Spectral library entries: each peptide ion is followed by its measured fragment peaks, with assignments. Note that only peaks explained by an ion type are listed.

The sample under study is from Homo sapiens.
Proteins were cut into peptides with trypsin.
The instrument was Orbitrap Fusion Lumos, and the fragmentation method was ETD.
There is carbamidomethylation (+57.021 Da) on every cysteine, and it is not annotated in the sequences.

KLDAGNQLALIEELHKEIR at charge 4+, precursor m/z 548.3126
146.129=29 c1
159.100=49 z1
259.213=46 c2
272.186=11 z2
374.240=58 c3
401.227=36 z3
445.278=27 c4
502.300=63 c5
519.280=17 z8²⁺
529.323=61 z4
575.819=11 z9²⁺
616.343=24 c6
632.362=53 z10²⁺
667.388=16 z5+H
744.402=18 c7
788.456=15 z13²⁺
795.482=15 y6
831.962=68 c15²⁺
845.472=60 z14²⁺
873.987=24 z15²⁺
896.010=47 c16²⁺
908.510=17 z7
909.510=100 z16²⁺
928.523=30 c9
960.529=15 c17²⁺
967.019=45 z17²⁺
967.519=65 z17²⁺ isotope
1017.070=70 c18²⁺
1023.558=34 z18²⁺
1154.686=13 c11
1155.699=14 c11 isotope
1283.723=37 c12
1525.858=12 c14
1934.048=14 z17+H
Conf.: 99%

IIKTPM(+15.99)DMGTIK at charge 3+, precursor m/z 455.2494
131.095=11 z1
244.179=18 z2
345.226=100 z3
372.298=57 c3
402.251=18 z4
533.286=16 z5
617.824=31 c11²⁺
648.315=31 z6
717.440=26 c6
832.454=27 c7
963.486=18 c8
993.449=44 z9
1020.524=83 c9
1121.576=17 c10
1122.548=16 z10+H
1235.647=29 z11+H
Conf.: 99%

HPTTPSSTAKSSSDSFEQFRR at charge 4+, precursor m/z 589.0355
159.101=42 z1
252.146=13 c2
315.202=17 z2
353.195=64 c3
462.274=15 z3
477.241=25 z7²⁺
534.755=100 z8²⁺
551.303=7 c5
578.278=8 z9²⁺
621.785=10 z10²⁺
622.288=13 z10²⁺ isotope
638.330=33 c6
643.821=11 c13²⁺
665.302=72 z11²⁺
701.335=6 c14²⁺
725.361=61 c7
729.351=59 z12²⁺
764.872=49 z13²⁺
765.373=61 z13²⁺ isotope
815.396=51 z14²⁺
818.391=8 c16²⁺
826.409=37 c8
858.909=34 z15²⁺
897.443=48 c9
946.941=18 c18²⁺
953.487=6 z7
954.483=9 z7+H
1001.475=70 z18²⁺
1020.472=22 c19²⁺
1020.975=31 c19²⁺ isotope
1025.540=56 c10
1051.995=14 z19²⁺
1068.511=13 z8
1069.508=29 z8+H
1098.522=52 c20²⁺
1112.566=10 c11
1286.635=69 c13
1330.610=13 z11+H
1401.665=16 c14
1630.789=16 z14+H
Conf.: 99%

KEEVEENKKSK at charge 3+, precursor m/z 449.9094
146.129=25 c1
218.126=27 z2
219.133=5 z2+H
275.172=99 c2
346.221=34 z3
404.215=34 c3
474.317=58 z4
503.283=100 c4
588.358=42 z5
609.822=53 c10²⁺
610.320=56 c10²⁺ isotope
632.326=60 c5
717.402=59 z6
761.368=56 c6
846.444=74 z7
875.414=52 c7
945.513=26 z8
1003.506=26 c8
1074.554=64 z9
1130.587=7 c9-H
1131.605=42 c9
1203.601=36 z10
Conf.: 99%

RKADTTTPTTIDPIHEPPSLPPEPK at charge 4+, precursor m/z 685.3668
174.135=51 c1
302.230=49 c2
357.191=58 z3
373.268=80 c3
488.295=61 c4
589.344=70 c5
664.380=31 z6
690.391=65 c6
751.409=10 z7
764.924=33 c14²⁺
768.897=100 z14²⁺
825.440=14 z15²⁺
833.451=39 c15²⁺
875.964=65 z16²⁺
888.501=16 c8
961.532=13 y9
989.534=46 c9
1025.536=81 z19²⁺
1038.537=31 c19²⁺
1074.568=25 z10
1076.060=57 z20²⁺
1076.562=82 z20²⁺ isotope
1090.585=14 c10
1126.583=41 z21²⁺
1184.098=76 z22²⁺
1192.133=58 c22²⁺
1203.670=87 c11
1211.615=35 z11
1219.619=38 z23²⁺
1283.661=58 z24²⁺
1305.182=23 c24²⁺
1340.716=39 y12
1537.792=29 z14+H
Conf.: 99%

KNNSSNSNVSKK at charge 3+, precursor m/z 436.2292
146.128=15 c1
259.189=45 z2
260.172=50 c2
346.221=48 z3
374.216=39 c3
445.290=34 z4
461.248=41 c4
548.282=32 c5
559.334=100 z5
589.307=17 c11²⁺
662.324=14 c6
749.357=50 c7
760.411=41 z7
847.442=62 z8
934.474=53 z9
1048.519=23 z10
1049.501=57 c10
1163.566=13 z11+H
Conf.: 99%